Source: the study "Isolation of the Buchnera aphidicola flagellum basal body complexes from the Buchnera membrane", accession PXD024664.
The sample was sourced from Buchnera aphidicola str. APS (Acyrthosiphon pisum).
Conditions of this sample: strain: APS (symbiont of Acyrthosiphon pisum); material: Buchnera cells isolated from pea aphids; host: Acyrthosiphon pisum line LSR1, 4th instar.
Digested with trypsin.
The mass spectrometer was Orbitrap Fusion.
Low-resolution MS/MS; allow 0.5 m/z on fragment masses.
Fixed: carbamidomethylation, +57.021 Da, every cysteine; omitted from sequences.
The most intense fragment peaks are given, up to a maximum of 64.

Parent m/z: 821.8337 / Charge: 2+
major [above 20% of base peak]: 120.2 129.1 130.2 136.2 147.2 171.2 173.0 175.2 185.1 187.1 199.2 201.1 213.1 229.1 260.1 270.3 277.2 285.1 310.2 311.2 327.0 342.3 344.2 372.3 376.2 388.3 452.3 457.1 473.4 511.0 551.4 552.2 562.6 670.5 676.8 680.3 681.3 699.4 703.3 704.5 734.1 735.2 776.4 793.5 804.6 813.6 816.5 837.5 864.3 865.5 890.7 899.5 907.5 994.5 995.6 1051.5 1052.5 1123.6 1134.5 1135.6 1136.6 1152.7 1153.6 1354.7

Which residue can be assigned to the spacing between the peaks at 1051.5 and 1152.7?
Taking the difference yields 101.2, in agreement with threonine (T), residue mass 101.0.

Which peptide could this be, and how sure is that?
NNDM[Oxidation]TGSNIENMMR
Reliability: 99%

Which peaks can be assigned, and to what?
{"175.2": "y1", "201.1": "a2", "229.1": "b2", "327.0": "b3-NH3", "344.2": "b3", "551.4": "y4", "680.3": "y5", "681.3": "y5 M+1", "776.4": "y6-NH3", "793.5": "y6", "907.5": "y7", "994.5": "y8", "995.6": "y8 M+1", "1051.5": "y9", "1052.5": "y9 M+1", "1134.5": "y10-H2O", "1152.7": "y10", "1153.6": "y10 M+1"}